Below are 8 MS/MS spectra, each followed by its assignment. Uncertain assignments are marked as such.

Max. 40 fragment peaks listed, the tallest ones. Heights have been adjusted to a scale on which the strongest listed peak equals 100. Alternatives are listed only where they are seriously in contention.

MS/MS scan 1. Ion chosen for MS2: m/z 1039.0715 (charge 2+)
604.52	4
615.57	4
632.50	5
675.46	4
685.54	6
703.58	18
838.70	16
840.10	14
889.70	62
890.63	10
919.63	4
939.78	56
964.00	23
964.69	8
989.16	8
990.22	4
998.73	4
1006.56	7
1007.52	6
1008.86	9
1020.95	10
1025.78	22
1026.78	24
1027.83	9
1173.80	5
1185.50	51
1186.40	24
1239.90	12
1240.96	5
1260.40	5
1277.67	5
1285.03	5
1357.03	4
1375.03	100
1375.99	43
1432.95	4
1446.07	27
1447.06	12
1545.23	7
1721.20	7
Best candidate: YGAQIVAPPGDGIPGIDVPLK (probable)
Ion assignments: 604.52 is a6 | 615.57 is b6-17 | 632.50 is b6 | 685.54 is b7-18 | 703.58 is b7 | 838.70 is y8 | 1008.86 is y10 | 1239.90 is b13 | 1240.96 is b13 13C | 1357.03 is y14-18 | 1375.03 is y14 | 1375.99 is y14 13C | 1446.07 is y15 | 1447.06 is y15 13C | 1545.23 is y16 | 1721.20 is b18

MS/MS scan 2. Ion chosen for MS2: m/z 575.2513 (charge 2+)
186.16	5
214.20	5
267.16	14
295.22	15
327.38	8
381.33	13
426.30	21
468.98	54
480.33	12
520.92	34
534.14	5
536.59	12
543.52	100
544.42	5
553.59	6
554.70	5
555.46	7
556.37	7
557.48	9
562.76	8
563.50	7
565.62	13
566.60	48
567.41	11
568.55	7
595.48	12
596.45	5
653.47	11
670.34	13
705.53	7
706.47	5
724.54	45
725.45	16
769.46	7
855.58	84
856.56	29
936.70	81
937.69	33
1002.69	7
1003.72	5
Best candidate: M[+15.9949]FMEDVSFK (secure)
Ion assignments: 267.16 is a2 | 295.22 is b2 | 381.33 is y3 | 426.30 is b3 | 480.33 is y4 | 555.46 is b4 | 566.60 is precursor-18^2 | 595.48 is y5 | 596.45 is y5 13C | 670.34 is b5 | 724.54 is y6 | 725.45 is y6 13C | 769.46 is b6 | 855.58 is y7 | 856.56 is y7 13C | 1002.69 is y8 | 1003.72 is y8 13C

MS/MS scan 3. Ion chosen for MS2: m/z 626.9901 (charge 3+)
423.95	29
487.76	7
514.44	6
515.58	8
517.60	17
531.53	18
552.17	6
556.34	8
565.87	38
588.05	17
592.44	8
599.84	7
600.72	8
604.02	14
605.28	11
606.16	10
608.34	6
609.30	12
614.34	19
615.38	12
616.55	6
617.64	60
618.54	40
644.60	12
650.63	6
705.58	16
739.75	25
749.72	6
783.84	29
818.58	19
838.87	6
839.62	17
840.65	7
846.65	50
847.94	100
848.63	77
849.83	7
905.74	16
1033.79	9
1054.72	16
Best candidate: AIEM[+15.9949]MLLSKPVTSEEGK (uncertain); else AIEMM[+15.9949]LLSKPVTSEEGK (outside chance)
Too few site-determining ions to place the modification firmly.
Ion assignments (top candidate): 423.95 is y8^2 | 517.60 is b9^2 | 531.53 is y10^2 | 565.87 is b10^2 or y15^3 | 588.05 is y11^2 | 592.44 is b5 | 644.60 is y12^2 | 650.63 is y6 | 705.58 is b6 | 749.72 is y7 | 783.84 is y14^2 | 818.58 is b7 | 838.87 is b15^2 | 846.65 is y8 | 847.94 is y15^2 | 905.74 is b8 | 1033.79 is b9

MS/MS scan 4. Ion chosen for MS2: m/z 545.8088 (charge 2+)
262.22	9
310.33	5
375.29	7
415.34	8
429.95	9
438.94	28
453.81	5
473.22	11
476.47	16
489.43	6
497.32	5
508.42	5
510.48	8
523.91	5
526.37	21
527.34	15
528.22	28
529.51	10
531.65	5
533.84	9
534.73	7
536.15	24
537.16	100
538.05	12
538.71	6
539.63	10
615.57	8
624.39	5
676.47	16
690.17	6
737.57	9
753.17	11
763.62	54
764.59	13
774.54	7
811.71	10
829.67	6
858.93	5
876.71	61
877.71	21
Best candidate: LTISEATLSR (secure)
Ion assignments: 262.22 is y2 | 310.33 is b3-18 | 375.29 is y3 | 415.34 is b4 | 438.94 is y8^2 | 476.47 is y4 | 489.43 is y9^2 | 526.37 is b5-18 | 529.51 is y5-18 | 537.16 is precursor-18^2 | 615.57 is b6 | 676.47 is y6 | 763.62 is y7 | 764.59 is y7 13C | 811.71 is b8-18 | 829.67 is b8 | 876.71 is y8 | 877.71 is y8 13C

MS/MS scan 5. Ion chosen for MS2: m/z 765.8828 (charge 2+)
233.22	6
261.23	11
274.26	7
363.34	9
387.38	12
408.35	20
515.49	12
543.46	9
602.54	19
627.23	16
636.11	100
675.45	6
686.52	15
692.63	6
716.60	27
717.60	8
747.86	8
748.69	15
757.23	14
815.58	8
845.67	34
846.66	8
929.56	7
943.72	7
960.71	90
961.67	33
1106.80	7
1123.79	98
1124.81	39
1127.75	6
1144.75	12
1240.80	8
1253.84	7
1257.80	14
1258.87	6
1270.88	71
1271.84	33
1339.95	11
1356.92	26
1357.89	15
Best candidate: FLFYDENSQLVR (secure)
Ion assignments: 233.22 is a2 | 261.23 is b2 | 274.26 is y2 | 387.38 is y3 | 408.35 is b3 | 515.49 is y4 | 543.46 is a4 | 602.54 is y5 | 627.23 is y10-18^2 | 636.11 is y10^2 | 686.52 is b5 | 692.63 is y11^2 | 716.60 is y6 | 717.60 is y6 13C | 757.23 is precursor-18^2 | 815.58 is b6 | 845.67 is y7 | 846.66 is y7 13C | 929.56 is b7 | 943.72 is y8-17 | 960.71 is y8 | 961.67 is y8 13C | 1106.80 is y9-17 | 1123.79 is y9 | 1124.81 is y9 13C | 1127.75 is b9-17 | 1144.75 is b9 | 1240.80 is b10-17 | 1253.84 is y10-17 | 1257.80 is b10 | 1258.87 is b10 13C | 1270.88 is y10 | 1271.84 is y10 13C | 1339.95 is b11-17 | 1356.92 is b11 | 1357.89 is b11 13C

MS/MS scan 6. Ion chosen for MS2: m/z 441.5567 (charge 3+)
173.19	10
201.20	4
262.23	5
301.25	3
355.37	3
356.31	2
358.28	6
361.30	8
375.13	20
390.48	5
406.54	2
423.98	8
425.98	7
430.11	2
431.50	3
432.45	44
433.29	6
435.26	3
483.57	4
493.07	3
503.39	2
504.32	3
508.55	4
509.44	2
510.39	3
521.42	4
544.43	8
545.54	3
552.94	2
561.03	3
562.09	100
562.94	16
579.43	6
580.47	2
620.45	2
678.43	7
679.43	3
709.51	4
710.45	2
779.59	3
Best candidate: LSDGM[+15.9949]KMAVAQR (favoured); else LSDGMKM[+15.9949]AVAQR (outside chance)
Too few site-determining ions to place the modification firmly.
Ion assignments (top candidate): 173.19 is a2 | 201.20 is b2 | 375.13 is y10^3 | 504.32 is y9^2 | 544.43 is y5 | 545.54 is y5 13C | 562.09 is y10^2

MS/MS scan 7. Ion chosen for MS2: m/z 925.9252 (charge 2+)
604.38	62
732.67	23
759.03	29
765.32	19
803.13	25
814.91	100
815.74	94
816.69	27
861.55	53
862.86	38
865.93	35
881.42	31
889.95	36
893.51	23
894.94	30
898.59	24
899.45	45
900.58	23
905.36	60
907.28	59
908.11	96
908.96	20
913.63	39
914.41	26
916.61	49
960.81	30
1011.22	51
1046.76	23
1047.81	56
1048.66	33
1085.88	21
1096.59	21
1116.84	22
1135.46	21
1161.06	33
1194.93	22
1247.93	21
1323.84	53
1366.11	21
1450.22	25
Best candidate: EGEIVEFSVEQGEDQR (probable)
Ion assignments: 604.38 is y5 | 732.67 is y6 | 861.55 is y7 | 960.81 is y8 | 1047.81 is y9 | 1048.66 is y9 13C | 1194.93 is y10 | 1247.93 is b11 | 1323.84 is y11

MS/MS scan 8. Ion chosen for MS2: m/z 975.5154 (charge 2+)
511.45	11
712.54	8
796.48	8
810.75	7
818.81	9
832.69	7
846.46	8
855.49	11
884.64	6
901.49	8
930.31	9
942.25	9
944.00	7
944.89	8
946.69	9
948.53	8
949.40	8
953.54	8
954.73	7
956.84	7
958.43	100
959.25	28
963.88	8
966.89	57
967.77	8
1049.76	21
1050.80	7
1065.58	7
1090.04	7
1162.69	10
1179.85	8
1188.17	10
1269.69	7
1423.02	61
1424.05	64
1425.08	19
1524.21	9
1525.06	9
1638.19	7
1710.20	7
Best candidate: QIANTPFEGYLLEDIVK (probable)
Ion assignments: 511.45 is b5-17 | 810.75 is y14-18^2 | 884.64 is b8-17 | 901.49 is b8 | 958.43 is b9 | 959.25 is b9 13C | 966.89 is precursor-18^2 | 1049.76 is y9 | 1050.80 is y9 13C | 1423.02 is y12 | 1424.05 is y12 13C | 1524.21 is y13 | 1525.06 is y13 13C | 1638.19 is y14

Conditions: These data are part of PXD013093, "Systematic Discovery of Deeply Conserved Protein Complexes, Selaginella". Origin (species): Selaginella moellendorffii. Enzyme: trypsin. Spectra from Orbitrap Fusion Lumos. Fragments were measured at unit resolution, so match them within 0.5 m/z.